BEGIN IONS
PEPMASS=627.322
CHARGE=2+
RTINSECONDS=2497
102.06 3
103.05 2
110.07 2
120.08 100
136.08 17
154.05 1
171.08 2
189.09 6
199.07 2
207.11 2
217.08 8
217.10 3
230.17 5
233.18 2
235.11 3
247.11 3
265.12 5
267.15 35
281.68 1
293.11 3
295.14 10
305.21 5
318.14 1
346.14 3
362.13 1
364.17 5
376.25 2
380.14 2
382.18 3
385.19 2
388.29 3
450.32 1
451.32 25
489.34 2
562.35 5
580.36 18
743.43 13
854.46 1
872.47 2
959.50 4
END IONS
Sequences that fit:
- FFSEYEK[+304.2071], near certain, 99%
Modified residues: a TMTpro tag on K7 | Explained intensity: 90% | Bond coverage: 5 of 6 | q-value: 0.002 | Organism: Homo sapiens | Observed mass: 1252.629 Da | Residues whose order the peaks leave open: none
Peak labels:
immonium F 120.08
a2 267.15
y1 451.32
y2 580.36
immonium Y 136.08
y3 743.43
b2 295.14
SE internal 217.08
SE-28 internal 189.09
b3-18 364.17
cleaved tag 305.21
EY-28 internal 265.12
y2-18 562.35
y5 959.50
FS-18 internal 217.10
immonium E 102.06
FS internal 235.11
b3 382.18
EY internal 293.11
SE-18 internal 199.07
y4 872.47
FS-28 internal 207.11
SEY internal 380.14
y4-18 854.46
SEY-18 internal 362.13

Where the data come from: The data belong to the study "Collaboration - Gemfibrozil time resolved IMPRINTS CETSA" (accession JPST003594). Sample species: Homo sapiens. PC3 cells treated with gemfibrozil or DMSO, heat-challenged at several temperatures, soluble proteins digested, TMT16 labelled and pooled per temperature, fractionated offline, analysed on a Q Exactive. The sample: strain: PC3; fraction: 8. Enzymatic digestion was performed using trypsin. Spectra were recorded on Q Exactive using HCD fragmentation.